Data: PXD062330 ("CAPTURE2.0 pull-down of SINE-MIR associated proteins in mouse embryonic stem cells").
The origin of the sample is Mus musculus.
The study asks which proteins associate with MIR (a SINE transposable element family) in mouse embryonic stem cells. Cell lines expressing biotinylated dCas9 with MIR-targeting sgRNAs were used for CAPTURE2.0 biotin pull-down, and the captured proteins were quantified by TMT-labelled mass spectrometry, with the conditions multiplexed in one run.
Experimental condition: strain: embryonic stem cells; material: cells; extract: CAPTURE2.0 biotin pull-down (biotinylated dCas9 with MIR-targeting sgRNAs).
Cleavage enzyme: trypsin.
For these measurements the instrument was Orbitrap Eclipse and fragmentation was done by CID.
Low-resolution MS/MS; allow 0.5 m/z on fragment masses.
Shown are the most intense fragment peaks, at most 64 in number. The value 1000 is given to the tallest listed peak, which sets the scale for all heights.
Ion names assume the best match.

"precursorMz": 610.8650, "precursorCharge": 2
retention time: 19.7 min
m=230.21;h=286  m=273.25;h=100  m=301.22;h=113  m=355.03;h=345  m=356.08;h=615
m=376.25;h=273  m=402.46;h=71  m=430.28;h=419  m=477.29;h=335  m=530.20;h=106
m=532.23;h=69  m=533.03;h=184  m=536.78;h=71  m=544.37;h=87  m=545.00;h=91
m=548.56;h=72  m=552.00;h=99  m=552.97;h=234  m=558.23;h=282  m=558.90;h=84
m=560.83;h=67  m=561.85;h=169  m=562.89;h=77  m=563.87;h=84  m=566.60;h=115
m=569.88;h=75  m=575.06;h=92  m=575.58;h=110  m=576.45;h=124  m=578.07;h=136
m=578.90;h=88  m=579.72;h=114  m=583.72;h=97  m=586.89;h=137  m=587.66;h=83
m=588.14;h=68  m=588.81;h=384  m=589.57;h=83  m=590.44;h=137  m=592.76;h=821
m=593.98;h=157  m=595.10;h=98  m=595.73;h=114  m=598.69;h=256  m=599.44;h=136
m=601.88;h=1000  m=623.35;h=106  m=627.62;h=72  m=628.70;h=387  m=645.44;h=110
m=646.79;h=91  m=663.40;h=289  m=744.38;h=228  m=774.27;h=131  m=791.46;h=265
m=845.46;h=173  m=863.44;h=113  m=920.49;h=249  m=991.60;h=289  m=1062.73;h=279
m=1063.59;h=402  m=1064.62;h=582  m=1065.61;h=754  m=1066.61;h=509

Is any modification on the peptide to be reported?
Yes, a TMT 6/10/11-plex tag on the N-terminus and a TMT 6/10/11-plex tag on K7.

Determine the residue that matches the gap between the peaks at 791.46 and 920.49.
For a gap of 129.03, the match is glutamate (E), with residue mass 129.04.

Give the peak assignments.
376.25 [y1 +K[TMT6plex]] | 477.29 [y2 +T] | 576.45 [y3 +V] | 663.40 [y4 +S] | 791.46 [y5 +Q] | 920.49 [y6 +E] | 301.22 [b1 +[TMT6plex]-A] | 430.28 [b2 +E] | 558.23 [b3 +Q] | 744.38 [b5 +SV] | 845.46 [b6 +T] | 273.25 [a1] | 530.20 [a3] | 645.44 [b4 or y4-18] | 601.88 [prec-18^2+]

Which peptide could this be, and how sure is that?
[TMT6plex]-AEQSVTK[TMT6plex]
Conf.: 98%

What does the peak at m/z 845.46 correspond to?
That peak, m/z 845.46, is b6: the first 6 residues (AEQSVT), charge 1+.

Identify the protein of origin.
Telomere-associated protein RIF1 (Rif1, Q6PR54), residues 1289 to 1295.

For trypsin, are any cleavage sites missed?
It has none.

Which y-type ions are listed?
y1, y2, y3, y4, y5 and y6.